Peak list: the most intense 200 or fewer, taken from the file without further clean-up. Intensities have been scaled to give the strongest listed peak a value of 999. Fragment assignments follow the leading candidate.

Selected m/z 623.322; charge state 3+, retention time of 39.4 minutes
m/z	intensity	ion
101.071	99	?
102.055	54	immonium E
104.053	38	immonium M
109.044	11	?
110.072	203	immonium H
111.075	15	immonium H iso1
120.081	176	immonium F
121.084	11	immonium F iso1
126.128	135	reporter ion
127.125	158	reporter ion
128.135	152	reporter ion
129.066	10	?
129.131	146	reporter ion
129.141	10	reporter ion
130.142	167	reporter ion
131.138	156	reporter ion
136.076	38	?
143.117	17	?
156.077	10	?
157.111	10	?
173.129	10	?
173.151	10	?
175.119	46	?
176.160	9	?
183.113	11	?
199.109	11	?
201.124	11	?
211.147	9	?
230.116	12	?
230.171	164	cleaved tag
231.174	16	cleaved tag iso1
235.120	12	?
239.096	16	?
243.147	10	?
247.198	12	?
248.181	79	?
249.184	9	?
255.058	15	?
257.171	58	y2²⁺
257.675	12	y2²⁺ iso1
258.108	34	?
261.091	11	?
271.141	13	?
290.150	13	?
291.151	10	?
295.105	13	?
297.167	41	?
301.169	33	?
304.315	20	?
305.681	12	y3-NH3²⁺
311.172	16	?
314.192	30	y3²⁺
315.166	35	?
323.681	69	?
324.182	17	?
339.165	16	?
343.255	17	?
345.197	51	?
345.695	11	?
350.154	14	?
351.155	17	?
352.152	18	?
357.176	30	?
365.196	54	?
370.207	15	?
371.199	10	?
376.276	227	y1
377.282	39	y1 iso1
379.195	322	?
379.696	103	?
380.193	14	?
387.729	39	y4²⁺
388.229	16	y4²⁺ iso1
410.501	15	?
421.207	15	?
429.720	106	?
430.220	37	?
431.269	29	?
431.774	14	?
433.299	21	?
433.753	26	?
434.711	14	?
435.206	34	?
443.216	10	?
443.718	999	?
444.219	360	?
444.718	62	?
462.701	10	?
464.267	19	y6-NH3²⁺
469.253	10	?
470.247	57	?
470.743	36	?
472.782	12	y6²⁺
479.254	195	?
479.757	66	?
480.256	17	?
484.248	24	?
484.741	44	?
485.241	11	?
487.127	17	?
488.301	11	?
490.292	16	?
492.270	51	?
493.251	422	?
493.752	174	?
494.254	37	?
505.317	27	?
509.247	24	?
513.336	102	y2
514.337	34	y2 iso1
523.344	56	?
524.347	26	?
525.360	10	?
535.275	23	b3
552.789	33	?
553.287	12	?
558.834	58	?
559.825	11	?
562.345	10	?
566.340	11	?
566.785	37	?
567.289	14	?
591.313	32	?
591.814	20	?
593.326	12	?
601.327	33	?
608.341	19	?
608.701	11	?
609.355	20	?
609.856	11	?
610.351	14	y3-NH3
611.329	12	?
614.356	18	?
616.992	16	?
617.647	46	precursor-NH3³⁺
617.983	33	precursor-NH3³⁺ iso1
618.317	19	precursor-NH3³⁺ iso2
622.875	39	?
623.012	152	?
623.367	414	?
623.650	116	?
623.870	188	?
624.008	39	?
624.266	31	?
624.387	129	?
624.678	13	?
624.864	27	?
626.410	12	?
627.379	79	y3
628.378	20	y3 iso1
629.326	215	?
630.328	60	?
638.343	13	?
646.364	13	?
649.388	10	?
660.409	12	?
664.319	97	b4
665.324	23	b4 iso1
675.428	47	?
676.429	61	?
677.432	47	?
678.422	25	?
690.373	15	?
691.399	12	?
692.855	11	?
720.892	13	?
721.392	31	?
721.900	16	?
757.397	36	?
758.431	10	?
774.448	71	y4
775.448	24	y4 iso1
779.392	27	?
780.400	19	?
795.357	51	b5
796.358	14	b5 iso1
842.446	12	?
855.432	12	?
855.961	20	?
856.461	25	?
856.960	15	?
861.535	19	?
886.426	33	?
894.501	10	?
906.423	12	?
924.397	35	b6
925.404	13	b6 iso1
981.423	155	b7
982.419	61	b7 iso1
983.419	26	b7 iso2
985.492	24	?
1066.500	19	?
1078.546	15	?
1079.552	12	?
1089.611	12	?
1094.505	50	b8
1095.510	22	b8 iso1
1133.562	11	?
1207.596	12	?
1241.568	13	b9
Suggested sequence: (tmt)-SSMEMEGIFNHK(tmt)
Conf.: 99%
Modifications: a TMT 6/10/11-plex tag on the N-terminus and a TMT 6/10/11-plex tag on K12
Chemical formula: C75[13C]8H132N18[15N]2O24S2
Intensity explained: 30%
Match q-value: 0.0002
From protein: Triple functional domain protein (Trio, F1M0Z1)
Location: 1723-1734
Species: Rattus norvegicus
Observed mass: 1866.944 Da

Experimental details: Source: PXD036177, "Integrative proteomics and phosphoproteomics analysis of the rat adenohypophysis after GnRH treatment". This sample is of Rattus norvegicus origin. The study asks how gonadotropin-releasing hormone (GnRH) stimulation changes protein abundance and protein phosphorylation in the rat adenohypophysis, in relation to FSH synthesis and secretion. Male rats received a GnRH analog (gonadorelin) or served as negative controls, three pooled replicates per group. Samples were TMT-labelled, combined, fractionated by high-pH HPLC and analysed for the proteome and an IMAC-enriched phosphoproteome. The protease here was trypsin. These are HCD spectra acquired on Q Exactive HF.